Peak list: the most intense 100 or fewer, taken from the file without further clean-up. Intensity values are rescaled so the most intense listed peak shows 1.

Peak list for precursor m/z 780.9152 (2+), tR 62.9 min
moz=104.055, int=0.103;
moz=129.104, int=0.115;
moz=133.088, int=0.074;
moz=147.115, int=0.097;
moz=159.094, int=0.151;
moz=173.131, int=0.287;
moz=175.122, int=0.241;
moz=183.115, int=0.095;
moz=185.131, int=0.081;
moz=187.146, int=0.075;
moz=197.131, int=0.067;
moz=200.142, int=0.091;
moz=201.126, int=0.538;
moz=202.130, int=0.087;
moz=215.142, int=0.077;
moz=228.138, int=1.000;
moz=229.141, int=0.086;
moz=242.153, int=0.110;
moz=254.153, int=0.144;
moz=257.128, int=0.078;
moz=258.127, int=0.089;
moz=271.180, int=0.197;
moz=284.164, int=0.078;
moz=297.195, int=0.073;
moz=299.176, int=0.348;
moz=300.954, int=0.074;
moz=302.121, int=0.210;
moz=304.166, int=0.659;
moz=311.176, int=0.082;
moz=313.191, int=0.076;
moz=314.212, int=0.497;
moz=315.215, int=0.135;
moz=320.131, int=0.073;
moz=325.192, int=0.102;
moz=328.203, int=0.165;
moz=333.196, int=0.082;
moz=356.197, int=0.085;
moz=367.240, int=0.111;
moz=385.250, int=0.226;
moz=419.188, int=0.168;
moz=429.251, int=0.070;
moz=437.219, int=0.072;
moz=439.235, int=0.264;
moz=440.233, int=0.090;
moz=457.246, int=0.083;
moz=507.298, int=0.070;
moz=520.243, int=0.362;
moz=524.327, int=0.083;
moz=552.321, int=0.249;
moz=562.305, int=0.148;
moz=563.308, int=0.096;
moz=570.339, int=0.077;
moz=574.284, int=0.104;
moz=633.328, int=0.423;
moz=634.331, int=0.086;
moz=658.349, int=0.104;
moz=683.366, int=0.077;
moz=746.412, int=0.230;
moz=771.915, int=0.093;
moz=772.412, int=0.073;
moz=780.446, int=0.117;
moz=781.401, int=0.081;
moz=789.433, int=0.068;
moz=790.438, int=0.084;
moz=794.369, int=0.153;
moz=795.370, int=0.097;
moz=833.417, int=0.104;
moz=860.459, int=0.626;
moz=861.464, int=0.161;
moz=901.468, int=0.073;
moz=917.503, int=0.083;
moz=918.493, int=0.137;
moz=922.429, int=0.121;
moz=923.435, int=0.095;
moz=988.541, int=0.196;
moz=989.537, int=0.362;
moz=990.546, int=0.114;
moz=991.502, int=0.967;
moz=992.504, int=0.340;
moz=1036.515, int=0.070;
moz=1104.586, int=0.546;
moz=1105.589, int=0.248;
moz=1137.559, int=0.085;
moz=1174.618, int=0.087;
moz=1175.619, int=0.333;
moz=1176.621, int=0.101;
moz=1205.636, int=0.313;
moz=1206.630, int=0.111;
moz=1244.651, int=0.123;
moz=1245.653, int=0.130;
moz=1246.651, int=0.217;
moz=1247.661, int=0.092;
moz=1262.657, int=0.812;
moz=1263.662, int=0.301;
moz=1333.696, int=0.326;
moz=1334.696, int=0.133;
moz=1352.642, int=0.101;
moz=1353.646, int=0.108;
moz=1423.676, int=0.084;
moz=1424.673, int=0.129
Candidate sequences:
1) AGVAGTLMNLLTDER [confident]
Mods: none
Elemental formula: C65H113N19O23S
Explained intensity: 57%
Cleavages seen: 11 of 14
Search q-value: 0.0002
Protein's organism: Brochothrix thermosphacta
Annotated peaks: [(175.122, "y1"), (304.166, "y2"), (520.243, "y4"), (633.328, "y5"), (746.412, "y6"), (860.459, "y7"), (991.502, "y8"), (1104.586, "y9"), (1205.636, "y10"), (1262.657, "y11"), (1333.696, "y12"), (228.138, "b3"), (299.176, "b4"), (356.197, "b5"), (457.246, "b6"), (1244.651, "y11-H2O"), (658.349, "y12-H2O^2"), (439.235, "b6-H2O"), (552.321, "b7-H2O"), (683.366, "b8-H2O"), (200.142, "a3"), (271.180, "a4"), (328.203, "a5"), (429.251, "a6"), (771.915, "precursor-H2O^2"), (187.146, "int. TL-CO"), (197.131, "int. TL-H2O"), (215.142, "int. TL"), (104.055, "immonium M"), (229.141, "b3+i"), (634.331, "y5+i"), (772.412, "precursor-H2O^2+i"), (861.464, "y7+i"), (992.504, "y8+i"), (1105.589, "y9+i"), (1206.630, "y10+i"), (1245.653, "y11-H2O+i"), (1263.662, "y11+i"), (1334.696, "y12+i")]

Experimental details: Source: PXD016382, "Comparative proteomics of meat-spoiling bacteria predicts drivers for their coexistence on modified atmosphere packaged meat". Experimental condition: material: bacterial cells; medium: meat simulation medium; time: exponential growth phase. Digested with trypsin. Spectra were acquired by HCD fragmentation; the instrument was Q Exactive HF-X.